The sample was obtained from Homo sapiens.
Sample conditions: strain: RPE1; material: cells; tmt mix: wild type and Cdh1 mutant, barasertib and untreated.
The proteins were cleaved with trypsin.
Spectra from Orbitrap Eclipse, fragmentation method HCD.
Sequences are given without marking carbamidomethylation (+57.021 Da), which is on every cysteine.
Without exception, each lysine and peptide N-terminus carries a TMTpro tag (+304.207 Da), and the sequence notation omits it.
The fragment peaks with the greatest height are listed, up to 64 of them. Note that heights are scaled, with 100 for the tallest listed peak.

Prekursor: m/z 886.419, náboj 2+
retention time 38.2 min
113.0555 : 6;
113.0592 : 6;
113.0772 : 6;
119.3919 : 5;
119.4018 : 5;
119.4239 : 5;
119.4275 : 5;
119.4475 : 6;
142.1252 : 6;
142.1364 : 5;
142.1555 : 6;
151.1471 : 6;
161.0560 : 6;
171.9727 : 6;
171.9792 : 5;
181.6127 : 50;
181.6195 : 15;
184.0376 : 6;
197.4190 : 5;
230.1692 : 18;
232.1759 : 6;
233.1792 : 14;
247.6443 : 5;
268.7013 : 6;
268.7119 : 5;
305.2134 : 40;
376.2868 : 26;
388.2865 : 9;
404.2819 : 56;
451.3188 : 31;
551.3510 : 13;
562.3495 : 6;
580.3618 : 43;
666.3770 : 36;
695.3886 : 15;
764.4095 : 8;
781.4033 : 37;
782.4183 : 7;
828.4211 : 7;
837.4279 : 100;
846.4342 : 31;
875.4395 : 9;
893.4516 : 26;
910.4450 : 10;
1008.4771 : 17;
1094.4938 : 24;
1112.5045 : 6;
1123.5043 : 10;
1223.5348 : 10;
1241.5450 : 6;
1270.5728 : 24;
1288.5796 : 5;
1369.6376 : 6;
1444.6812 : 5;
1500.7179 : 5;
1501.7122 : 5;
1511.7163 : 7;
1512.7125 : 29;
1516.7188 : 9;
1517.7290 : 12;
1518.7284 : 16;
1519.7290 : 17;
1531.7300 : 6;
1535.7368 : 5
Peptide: VFDDES(ph)DEK
Confidence: near certain, 99%
Molecular formula: C61[13C]14H117N12[15N]4O30P; Calculated mass: 1770.8210 Da; Share of listed intensity explained: 56%; Bond coverage: 8 of 8; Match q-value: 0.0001; From protein: 17S U2 SnRNP complex component HTATSF1 (HTATSF1, O43719); Location: 637-645; Precursor neutral mass: 1770.823 Da
Peak labels: 305.2134 -> tag ion | 376.2868 -> a1 | 404.2819 -> b1 | 451.3188 -> y1 | 551.3510 -> b2 | 562.3495 -> y2-18 | 580.3618 -> y2 | 666.3770 -> b3 | 695.3886 -> y3 | 764.4095 -> y4-98 | 781.4033 -> b4 | 837.4279 -> parent-98^2 | 893.4516 -> y5-98 | 910.4450 -> b5 | 1008.4771 -> y6-98 | 1094.4938 -> b7-98 | 1123.5043 -> y7-98 | 1223.5348 -> b8-98 | 1270.5728 -> y8-98